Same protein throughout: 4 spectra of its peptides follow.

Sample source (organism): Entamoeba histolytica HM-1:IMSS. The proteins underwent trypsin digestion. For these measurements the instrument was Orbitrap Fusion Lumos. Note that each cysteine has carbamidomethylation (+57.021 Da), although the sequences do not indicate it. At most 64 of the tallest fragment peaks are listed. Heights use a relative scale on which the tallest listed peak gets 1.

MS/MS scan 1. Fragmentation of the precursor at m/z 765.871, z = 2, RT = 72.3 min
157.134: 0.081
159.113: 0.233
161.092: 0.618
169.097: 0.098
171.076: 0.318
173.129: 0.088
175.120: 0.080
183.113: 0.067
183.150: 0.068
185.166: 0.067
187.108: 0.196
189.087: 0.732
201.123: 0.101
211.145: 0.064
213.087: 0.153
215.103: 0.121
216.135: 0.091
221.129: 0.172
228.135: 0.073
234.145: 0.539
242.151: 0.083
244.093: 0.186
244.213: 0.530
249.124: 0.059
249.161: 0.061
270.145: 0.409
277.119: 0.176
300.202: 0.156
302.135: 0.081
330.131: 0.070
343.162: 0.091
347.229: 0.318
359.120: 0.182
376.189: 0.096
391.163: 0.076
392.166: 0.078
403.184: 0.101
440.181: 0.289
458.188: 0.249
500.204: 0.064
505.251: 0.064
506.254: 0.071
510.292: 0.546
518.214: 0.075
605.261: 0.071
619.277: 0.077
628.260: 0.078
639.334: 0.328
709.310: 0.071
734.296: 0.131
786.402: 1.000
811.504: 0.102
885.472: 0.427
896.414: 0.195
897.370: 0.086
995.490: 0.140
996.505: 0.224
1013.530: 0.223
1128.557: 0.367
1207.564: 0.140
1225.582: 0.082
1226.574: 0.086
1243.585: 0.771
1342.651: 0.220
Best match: TSVDDQVFEYLSK
Posterior probability: 99%
Next best: none found
Annotation: [(159.113, "SV-CO internal"), (161.092, "a2"), (169.097, "SV-H2O internal"), (171.076, "b2-H2O"), (173.129, "LS-CO internal"), (183.113, "LS-H2O internal"), (187.108, "SV internal"), (189.087, "b2"), (201.123, "LS internal"), (215.103, "VD internal"), (216.135, "y2-H2O"), (228.135, "QV internal"), (234.145, "y2"), (244.093, "DQ internal"), (249.124, "FE-CO internal"), (270.145, "b3-H2O"), (277.119, "FE internal"), (302.135, "SVD internal"), (330.131, "VDD internal"), (343.162, "DQV internal"), (347.229, "y3"), (359.120, "DDQ internal"), (376.189, "VFE internal"), (403.184, "b4"), (440.181, "FEY internal"), (458.188, "VDDQ internal"), (500.204, "b5-H2O"), (510.292, "y4"), (518.214, "b5"), (628.260, "b6-H2O"), (639.334, "y5"), (786.402, "y6"), (885.472, "y7"), (996.505, "y8-NH3"), (1013.530, "y8"), (1128.557, "y9"), (1225.582, "y10-H2O"), (1243.585, "y10"), (1342.651, "y11")]

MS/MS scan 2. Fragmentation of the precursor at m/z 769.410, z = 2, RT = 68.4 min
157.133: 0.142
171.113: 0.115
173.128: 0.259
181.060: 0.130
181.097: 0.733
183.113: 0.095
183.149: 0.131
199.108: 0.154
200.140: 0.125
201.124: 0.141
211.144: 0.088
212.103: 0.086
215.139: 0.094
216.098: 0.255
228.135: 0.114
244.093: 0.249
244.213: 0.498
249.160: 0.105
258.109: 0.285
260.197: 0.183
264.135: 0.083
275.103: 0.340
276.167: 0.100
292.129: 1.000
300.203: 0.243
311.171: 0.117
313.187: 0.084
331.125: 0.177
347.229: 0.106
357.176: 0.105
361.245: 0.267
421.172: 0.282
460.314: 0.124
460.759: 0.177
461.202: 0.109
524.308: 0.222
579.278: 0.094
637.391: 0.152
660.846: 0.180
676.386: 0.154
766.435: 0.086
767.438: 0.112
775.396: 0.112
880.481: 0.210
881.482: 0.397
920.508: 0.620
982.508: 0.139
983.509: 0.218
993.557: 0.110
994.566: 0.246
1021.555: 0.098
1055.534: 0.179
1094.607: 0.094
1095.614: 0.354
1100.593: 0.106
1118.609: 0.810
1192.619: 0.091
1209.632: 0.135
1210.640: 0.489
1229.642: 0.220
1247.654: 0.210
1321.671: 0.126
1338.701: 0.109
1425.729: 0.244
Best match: ISQDTLNELYTLK
Posterior probability: 99%
Next best: none found
Annotation: [(173.128, "a2"), (183.113, "b2-H2O"), (201.124, "b2"), (260.197, "y2"), (311.171, "b3-H2O"), (361.245, "y3"), (524.308, "y4"), (637.391, "y5"), (766.435, "y6"), (880.481, "y7"), (993.557, "y8"), (1094.607, "y9"), (1192.619, "y10-NH3"), (1209.632, "y10")]

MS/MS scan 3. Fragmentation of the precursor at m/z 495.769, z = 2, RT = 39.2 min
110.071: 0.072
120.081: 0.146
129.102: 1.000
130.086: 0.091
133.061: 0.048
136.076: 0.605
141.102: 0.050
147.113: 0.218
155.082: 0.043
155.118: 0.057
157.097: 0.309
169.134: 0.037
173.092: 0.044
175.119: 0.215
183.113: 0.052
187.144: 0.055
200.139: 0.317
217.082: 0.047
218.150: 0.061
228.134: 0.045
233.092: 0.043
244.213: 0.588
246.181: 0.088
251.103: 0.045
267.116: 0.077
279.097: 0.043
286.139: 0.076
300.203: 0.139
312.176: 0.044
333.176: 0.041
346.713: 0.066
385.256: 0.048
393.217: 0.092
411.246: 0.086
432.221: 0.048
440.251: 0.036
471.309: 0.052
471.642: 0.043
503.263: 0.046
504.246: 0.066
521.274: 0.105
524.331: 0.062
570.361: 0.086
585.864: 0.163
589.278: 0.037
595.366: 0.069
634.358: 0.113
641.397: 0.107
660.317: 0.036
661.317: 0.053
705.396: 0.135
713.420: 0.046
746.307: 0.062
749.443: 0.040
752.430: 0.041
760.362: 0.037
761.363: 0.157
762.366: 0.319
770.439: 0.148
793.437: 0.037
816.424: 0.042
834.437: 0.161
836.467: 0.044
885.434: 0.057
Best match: GVEALQM(+15.99)VK
Posterior probability: 99%
Next best: none found
Annotation: [(129.102, "a2"), (130.086, "y1-NH3"), (147.113, "y1"), (157.097, "b2"), (246.181, "y2"), (286.139, "b3"), (393.217, "y3"), (503.263, "y4-H2O"), (504.246, "y4-NH3"), (521.274, "y4"), (570.361, "y5-CH4SO"), (634.358, "y5"), (641.397, "y6-CH4SO"), (705.396, "y6"), (770.439, "y7-CH4SO"), (816.424, "y7-H2O"), (834.437, "y7")]

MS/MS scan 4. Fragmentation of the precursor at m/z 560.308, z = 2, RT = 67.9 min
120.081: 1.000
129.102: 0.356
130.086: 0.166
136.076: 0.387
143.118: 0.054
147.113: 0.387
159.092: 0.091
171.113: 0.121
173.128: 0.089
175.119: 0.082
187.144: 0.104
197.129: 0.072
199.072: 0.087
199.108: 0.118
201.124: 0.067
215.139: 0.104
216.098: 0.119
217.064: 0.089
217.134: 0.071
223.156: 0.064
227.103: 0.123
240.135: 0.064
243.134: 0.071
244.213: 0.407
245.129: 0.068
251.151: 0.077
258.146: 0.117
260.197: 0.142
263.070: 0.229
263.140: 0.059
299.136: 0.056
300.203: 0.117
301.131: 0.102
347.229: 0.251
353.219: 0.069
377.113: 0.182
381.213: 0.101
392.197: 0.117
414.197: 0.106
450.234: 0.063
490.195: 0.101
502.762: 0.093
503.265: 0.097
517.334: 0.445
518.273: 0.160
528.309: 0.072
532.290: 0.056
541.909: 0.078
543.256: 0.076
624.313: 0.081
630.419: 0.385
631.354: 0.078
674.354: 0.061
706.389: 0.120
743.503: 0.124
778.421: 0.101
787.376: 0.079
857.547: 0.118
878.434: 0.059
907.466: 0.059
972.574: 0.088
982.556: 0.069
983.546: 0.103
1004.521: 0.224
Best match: M(+15.99)DNLLGISLK
Posterior probability: 99%
Next best: none found
Annotation: [(129.102, "y1-H2O"), (130.086, "y1-NH3"), (147.113, "y1"), (199.072, "b2-CH4SO"), (240.135, "GIS-H2O internal"), (258.146, "GIS internal"), (260.197, "y2"), (263.070, "b2"), (347.229, "y3"), (377.113, "b3"), (490.195, "b4"), (517.334, "y5"), (528.309, "prec-CH4SO^2"), (630.419, "y6"), (743.503, "y7"), (857.547, "y8"), (972.574, "y9")]

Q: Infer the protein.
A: Leucine rich repeat protein (EHI_042890, C4M657).

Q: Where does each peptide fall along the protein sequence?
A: ISQDTLNELYTLK (125-137), MDNLLGISLK (296-305), GVEALQMVK (439-447), TSVDDQVFEYLSK (457-469).

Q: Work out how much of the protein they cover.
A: They account for 45 of the protein's 657 residues (7%).